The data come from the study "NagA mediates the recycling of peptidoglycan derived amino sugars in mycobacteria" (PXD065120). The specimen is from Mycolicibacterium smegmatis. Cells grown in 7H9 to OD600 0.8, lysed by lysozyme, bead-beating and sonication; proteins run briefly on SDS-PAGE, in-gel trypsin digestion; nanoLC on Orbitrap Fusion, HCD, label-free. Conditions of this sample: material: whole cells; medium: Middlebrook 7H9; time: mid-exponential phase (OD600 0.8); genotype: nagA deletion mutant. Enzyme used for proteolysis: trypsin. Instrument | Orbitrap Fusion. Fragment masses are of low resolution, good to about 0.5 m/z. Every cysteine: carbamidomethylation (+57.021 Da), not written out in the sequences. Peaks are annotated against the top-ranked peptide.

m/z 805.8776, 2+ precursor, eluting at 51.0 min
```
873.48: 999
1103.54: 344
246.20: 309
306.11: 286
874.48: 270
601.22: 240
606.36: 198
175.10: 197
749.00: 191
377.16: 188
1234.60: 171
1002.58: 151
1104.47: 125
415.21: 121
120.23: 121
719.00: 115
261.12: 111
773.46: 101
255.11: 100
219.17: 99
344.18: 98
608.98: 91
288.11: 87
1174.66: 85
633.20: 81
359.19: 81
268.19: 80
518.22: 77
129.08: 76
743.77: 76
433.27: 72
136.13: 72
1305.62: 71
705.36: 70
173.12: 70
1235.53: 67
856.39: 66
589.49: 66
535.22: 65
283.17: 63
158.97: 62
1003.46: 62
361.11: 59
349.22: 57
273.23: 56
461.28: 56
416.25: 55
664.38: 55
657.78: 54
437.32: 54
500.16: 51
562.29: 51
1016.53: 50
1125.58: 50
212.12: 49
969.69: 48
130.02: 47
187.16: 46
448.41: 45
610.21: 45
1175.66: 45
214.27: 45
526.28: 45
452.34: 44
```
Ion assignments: imm F 120.23; b2 158.97; y1 175.10; y2 246.20; b3-18 288.11; b3 306.11; y3-17 344.18; a4 349.22; b4-18 359.19; y3 361.11; b4 377.16; y9(2+) 437.32; y5-17 518.22; y5 535.22; y6 606.36; y12-18(2+) 608.98; y7 705.36; y9-17 856.39; y9 873.48; y9 13C 874.48; y10 1002.58; y10 13C 1003.46; y11 1103.54; y11 13C 1104.47; y12 1234.60; y12 13C 1235.53; y13 1305.62
Assignment: SAFAMTEPAVASSDAR, confident
Modifications: none
Chemical formula: C67H107N19O25S
Precursor mass error: +0.0 ppm
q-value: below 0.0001
Residues the ladder does not order: S1-A2, P8-A9